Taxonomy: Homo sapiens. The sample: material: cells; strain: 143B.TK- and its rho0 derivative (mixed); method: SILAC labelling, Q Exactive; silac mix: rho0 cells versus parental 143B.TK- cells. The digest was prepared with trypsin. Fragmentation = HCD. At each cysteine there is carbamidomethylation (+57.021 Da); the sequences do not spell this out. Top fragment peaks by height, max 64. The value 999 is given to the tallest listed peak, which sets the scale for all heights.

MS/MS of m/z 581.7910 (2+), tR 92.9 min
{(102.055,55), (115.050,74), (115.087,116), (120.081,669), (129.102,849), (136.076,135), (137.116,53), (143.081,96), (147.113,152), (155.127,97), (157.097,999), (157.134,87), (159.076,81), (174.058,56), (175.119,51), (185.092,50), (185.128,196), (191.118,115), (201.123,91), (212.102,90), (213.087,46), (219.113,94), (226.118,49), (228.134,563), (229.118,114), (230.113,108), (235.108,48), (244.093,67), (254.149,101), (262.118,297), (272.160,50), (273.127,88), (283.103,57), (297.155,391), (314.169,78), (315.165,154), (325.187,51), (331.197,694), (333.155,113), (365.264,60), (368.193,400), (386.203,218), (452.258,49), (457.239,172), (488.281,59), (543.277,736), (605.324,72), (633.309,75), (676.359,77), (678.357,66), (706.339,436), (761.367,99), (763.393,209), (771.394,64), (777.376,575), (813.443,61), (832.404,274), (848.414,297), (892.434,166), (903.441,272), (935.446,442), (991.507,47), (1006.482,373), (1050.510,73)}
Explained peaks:
147.113  y(1)
331.197  y(3)
543.277  y(5)
706.339  y(6)
777.376  y(7)
848.414  y(8)
935.446  y(9)
1006.482  y(10)
157.097  b(1)
228.134  b(2)
315.165  b(3)
386.203  b(4)
457.239  b(5)
314.169  y(3)-NH3
297.155  b(3)-H2O
368.193  b(4)-H2O
129.102  a(1)
115.087  AA-CO internal
143.081  AA internal
159.076  AS internal
185.092  PS internal
212.102  ASA-H2O internal
213.087  PD internal
230.113  ASA internal
235.108  AY internal
136.076  Y immonium
Suggested sequence: [Carbamyl]-LASAAYPDPSK
Match probability: 99%
Not ruled out: n/a
Mass error: +0.7 ppm | Matched intensity: 66% | Source protein: Tyrosine--tRNA ligase, cytoplasmic (YARS1, P54577) | Position in protein: 336-346 | Observed mass: 1161.567 Da | Order not shown by the fragments: P7-D8, P9-S10